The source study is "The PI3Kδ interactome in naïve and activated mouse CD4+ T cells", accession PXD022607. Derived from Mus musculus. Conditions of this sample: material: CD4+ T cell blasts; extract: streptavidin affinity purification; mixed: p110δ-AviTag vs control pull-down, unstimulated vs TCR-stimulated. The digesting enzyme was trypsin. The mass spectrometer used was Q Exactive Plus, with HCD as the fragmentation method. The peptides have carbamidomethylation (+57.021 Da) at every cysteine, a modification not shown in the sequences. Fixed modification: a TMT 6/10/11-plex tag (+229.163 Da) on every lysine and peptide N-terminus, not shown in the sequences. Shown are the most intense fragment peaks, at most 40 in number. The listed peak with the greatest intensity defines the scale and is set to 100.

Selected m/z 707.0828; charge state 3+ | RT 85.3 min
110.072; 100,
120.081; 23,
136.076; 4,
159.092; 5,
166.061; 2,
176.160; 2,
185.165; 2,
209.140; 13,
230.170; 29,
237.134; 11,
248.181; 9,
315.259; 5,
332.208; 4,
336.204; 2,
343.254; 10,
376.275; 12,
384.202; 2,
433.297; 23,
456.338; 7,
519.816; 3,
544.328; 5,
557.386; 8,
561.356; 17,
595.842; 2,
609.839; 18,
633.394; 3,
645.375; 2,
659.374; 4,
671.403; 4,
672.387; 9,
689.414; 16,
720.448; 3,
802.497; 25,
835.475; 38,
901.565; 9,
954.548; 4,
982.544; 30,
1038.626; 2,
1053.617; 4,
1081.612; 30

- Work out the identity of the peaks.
  110.072 imm H, 120.081 imm F, 136.076 imm Y, 209.140 int. VH-CO, 230.170 intact tag, 237.134 int. VH, 315.259 a_1, 336.204 int. VHV, 343.254 b_1, 376.275 y_1, 384.202 int. FVH, 433.297 y_2, 456.338 b_2, 519.816 y_7^2, 544.328 y_3-NH3, 557.386 b_3, 561.356 y_3, 609.839 b_8^2, 659.374 b_9^2, 671.403 y_4-H2O, 672.387 y_4-NH3, 689.414 y_4, 720.448 b_4, 802.497 y_5, 835.475 b_5, 901.565 y_6, 954.548 a_6, 982.544 b_6, 1038.626 y_7, 1053.617 a_7, 1081.612 b_7

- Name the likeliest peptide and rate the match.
  ILTYDFVHVIQQGK (confident, 99%)